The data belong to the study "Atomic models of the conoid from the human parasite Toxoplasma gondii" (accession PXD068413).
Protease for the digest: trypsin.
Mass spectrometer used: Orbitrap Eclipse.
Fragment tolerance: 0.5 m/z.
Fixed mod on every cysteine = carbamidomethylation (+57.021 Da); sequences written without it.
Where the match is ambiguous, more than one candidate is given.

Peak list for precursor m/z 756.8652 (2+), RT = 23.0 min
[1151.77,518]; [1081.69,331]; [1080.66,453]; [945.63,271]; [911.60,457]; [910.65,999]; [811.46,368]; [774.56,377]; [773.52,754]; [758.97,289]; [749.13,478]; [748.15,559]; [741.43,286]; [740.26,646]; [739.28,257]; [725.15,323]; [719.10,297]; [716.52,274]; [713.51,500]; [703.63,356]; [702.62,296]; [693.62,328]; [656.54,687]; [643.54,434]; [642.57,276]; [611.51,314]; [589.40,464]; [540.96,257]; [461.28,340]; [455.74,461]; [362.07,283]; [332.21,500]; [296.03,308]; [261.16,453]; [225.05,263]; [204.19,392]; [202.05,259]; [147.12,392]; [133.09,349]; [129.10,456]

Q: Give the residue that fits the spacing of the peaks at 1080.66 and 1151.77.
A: Peak-to-peak difference 71.11; matches alanine (A), residue mass 71.04.

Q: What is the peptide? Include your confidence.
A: SNCAGLHALQEAGGK
Conf.: confident, 99%

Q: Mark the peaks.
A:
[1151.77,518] [y12]; [1081.69,331] [y11 iso1]; [1080.66,453] [y11]; [945.63,271] [unassigned]; [911.60,457] [y9 iso1]; [910.65,999] [y9]; [811.46,368] [b8]; [774.56,377] [y8 iso1]; [773.52,754] [y8]; [758.97,289] [unassigned]; [749.13,478] [unassigned]; [748.15,559] [precursor-18^2]; [741.43,286] [b7 iso1]; [740.26,646] [b7]; [739.28,257] [unassigned]; [725.15,323] [unassigned]; [719.10,297] [unassigned]; [716.52,274] [unassigned]; [713.51,500] [y14^2]; [703.63,356] [unassigned]; [702.62,296] [y7]; [693.62,328] [unassigned]; [656.54,687] [y13^2]; [643.54,434] [unassigned]; [642.57,276] [unassigned]; [611.51,314] [unassigned]; [589.40,464] [y6]; [540.96,257] [y11^2]; [461.28,340] [y5]; [455.74,461] [y9^2]; [362.07,283] [b3]; [332.21,500] [y4]; [296.03,308] [unassigned]; [261.16,453] [y3]; [225.05,263] [unassigned]; [204.19,392] [y2]; [202.05,259] [b2]; [147.12,392] [y1]; [133.09,349] [unassigned]; [129.10,456] [y1-18]